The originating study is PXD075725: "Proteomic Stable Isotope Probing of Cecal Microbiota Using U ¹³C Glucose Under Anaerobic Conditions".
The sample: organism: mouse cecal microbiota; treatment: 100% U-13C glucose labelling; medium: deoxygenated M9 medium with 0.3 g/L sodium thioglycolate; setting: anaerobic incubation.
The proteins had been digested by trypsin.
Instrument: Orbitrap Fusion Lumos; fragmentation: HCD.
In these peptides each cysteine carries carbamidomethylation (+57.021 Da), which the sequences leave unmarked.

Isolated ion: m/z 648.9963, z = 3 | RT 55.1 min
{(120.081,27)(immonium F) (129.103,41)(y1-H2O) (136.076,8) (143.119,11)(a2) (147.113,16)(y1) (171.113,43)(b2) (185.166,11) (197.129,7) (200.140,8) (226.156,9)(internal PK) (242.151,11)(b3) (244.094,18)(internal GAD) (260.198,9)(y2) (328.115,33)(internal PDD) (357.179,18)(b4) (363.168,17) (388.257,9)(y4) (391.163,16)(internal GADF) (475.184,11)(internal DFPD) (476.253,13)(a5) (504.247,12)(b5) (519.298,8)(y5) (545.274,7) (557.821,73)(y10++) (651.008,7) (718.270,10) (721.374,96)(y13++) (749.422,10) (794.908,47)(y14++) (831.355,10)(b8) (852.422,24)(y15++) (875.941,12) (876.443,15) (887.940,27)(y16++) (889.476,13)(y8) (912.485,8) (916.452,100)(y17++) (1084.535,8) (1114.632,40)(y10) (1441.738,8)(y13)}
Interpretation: IGADFPDDPKEQLMGAIK [99%]
Modified residues: none; Monoisotopic mass: 1943.9663 Da; Intensity explained: 85%; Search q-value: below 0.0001; Precursor neutral mass: 1943.967 Da; Order not shown by the fragments: P6-D8, P9-K10, E11-L13, G15-A16